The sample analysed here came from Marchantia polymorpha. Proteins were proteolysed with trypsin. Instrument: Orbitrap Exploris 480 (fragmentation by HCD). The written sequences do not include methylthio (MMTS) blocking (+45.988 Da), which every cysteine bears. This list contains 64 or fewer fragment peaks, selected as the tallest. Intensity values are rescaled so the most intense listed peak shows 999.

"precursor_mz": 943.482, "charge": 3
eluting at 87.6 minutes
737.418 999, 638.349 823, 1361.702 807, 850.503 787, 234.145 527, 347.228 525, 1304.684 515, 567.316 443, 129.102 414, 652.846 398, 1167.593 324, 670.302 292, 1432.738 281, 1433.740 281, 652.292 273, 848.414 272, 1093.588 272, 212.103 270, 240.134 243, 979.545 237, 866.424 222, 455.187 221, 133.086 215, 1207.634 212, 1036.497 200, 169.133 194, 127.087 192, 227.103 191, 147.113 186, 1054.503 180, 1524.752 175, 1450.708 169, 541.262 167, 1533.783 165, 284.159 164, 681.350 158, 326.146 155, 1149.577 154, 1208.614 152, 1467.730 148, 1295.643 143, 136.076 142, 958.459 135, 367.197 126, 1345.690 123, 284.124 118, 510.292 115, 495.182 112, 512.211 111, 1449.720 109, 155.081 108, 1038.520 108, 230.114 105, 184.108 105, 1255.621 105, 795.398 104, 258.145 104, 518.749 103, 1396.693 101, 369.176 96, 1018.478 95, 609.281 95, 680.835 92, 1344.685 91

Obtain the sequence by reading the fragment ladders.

Given a precursor m/z of 943.482 and a charge of 3+, the neutral mass equals 2827.424 Da.

Reading from the C-terminal end, the y series starts at water plus a proton (19.018):
y1 147.113: +128.095 = K
y2 234.145: +87.032 = S
y3 347.228: +113.083 = L/I
y4 510.292: +163.064 = Y
y5 567.316: +57.024 = G
y6 638.349: +71.033 = A
y7 737.418: +99.069 = V
y8 850.503: +113.085 = L/I
y9 979.545: +129.042 = E
y10 1093.588: +114.043 = N
y11 1207.634: +114.046 = N
y12 1304.684: +97.050 = P
y13 1361.702: +57.018 = G
y14 1432.738: +71.036 = A
y15 1533.783: +101.045 = T
From the last y ion to the whole peptide (MH+): 1294.65 = an unread stretch

From the N-terminus, the b series, with one proton (1.007) as its origin:
b2 258.145: +257.138 = a gap, perhaps E + K, or R + T
b ion 541.262: +283.117 = a gap, perhaps P + W
b ion 670.302: +129.040 = E
b ion 866.424: +196.122 = a gap, perhaps P + V
b ion 1054.503: +188.079 = a gap, perhaps G + M, or S + T
b ion 1167.593: +113.090 = L/I
b ion 1295.643: +128.050 = Q
b ion 1396.693: +101.050 = T
b ion 1467.730: +71.037 = A
b ion 1524.752: +57.022 = G

So far the sequence reads <gap 257.138><gap 283.117>E<gap 196.122><gap 188.079>LQTAGPNNELVAGYLSK, with masses in place of the unread parts. I and L are not distinguished.

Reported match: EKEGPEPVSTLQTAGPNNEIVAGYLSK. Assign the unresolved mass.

257.138: EK, 257.138 by calculation
283.117: EGP, 283.117 by calculation
196.122: PV, 196.121 by calculation
188.079: ST, 188.080 by calculation
The whole peptide comes to 2827.424 Da, against 2827.424 measured.

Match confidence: 99%
Ions assigned: internal GP-CO at 127.09; y(1)-H2O+ at 129.10; imm Y at 136.08; y(1)+ at 147.11; internal GP at 155.08; internal PN-CO at 184.11; internal PN at 212.10; internal PE at 227.10; internal QT at 230.11; y(2)+ at 234.15; b(2)-H2O+ at 240.13; b(2)+ at 258.15; internal EGP at 284.12; y(5)++ at 284.16; internal PNN at 326.15; y(3)+ at 347.23; b(3)-H2O+ at 369.18; internal PNNE at 455.19; y(4)+ at 510.29; b(10)-H2O++ at 518.75; b(5)+ at 541.26; y(5)+ at 567.32; y(6)+ at 638.35; b(6)-H2O+ at 652.29; y(12)++ at 652.85; b(6)+ at 670.30; y(13)++ at 681.35; y(7)+ at 737.42; b(8)-H2O+ at 848.41; y(8)+ at 850.50; b(8)+ at 866.42; y(9)+ at 979.55; b(10)-H2O+ at 1036.50; b(10)+ at 1054.50; y(10)+ at 1093.59; b(11)-H2O+ at 1149.58; b(11)+ at 1167.59; y(11)+ at 1207.63; b(12)+ at 1295.64; y(12)+ at 1304.68; y(13)-NH3+ at 1344.69; y(13)-NH3+ 13C at 1345.69; y(13)+ at 1361.70; b(13)+ at 1396.69; y(14)+ at 1432.74; y(14)+ 13C at 1433.74; b(14)-H2O+ at 1449.72; b(14)-NH3+ at 1450.71; b(14)+ at 1467.73; b(15)+ at 1524.75; y(15)+ at 1533.78